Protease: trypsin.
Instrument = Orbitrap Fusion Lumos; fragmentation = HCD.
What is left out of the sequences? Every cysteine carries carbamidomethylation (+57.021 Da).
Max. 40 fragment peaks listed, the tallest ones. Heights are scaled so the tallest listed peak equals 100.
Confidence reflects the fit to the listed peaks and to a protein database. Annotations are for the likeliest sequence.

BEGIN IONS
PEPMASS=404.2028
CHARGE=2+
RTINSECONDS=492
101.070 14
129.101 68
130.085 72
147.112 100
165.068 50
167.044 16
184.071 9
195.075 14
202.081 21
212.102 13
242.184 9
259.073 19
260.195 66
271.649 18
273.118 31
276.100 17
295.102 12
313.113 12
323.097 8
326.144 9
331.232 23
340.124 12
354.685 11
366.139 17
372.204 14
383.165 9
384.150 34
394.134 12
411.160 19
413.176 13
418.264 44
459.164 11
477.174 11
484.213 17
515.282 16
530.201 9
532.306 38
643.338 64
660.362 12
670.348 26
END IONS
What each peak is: y1 147.112, y1-NH3 130.085, y1-H2O 129.101, y2 260.195, y6-NH3 643.338, y4 418.264, y5 532.306, int(NSA) 273.118, y3 331.232, int(NS) 202.081, b2-NH3 259.073, b2 276.100, b5-CH4SO 484.213, y5-NH3 515.282, prec-CH4SO++ 372.204, imm Q 101.070, b2-CH4SO 212.102, b4-CH4SO 413.176, y6 660.362, b4 477.174, b4-H2O 459.164, int(NS-H2O) 184.071, b3-CH4SO 326.144, y2-H2O 242.184, b5-H2O 530.201
ID: M(+15.99)QNSALK
Estimated confidence: almost certain
Mods: oxidation on M1; Formula: C32H58N10O12S; Calculated mass: 806.3956 Da; Precursor error: -5.7 ppm; Share of listed intensity explained: 73%; Backbone bonds with an ion: 6 of 6; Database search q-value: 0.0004; Measured neutral mass: 806.391 Da; Stretches of unproven order: none